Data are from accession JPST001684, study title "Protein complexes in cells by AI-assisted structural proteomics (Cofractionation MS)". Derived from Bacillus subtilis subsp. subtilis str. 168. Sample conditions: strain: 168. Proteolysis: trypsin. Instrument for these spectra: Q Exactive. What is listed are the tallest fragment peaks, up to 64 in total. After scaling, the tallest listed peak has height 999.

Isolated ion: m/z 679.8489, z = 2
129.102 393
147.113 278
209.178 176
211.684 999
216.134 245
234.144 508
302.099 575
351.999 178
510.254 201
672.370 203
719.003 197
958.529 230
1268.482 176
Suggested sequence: EGDVSAKPNQVSK (fairly high)
Calculated monoisotopic mass: 1357.6838 Da; Mass error: -0.4 ppm; Intensity explained: 56%; Cleavages seen: 5 of 12; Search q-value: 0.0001; Species: Bacillus subtilis; Order taken from the database: E1-D3, S5-K7, P8-V11
What each peak is: y1-H2O at 129.10; y1 at 147.11; y2-H2O at 216.13; y2 at 234.14; b3 at 302.10; y6 at 672.37; y9 at 958.53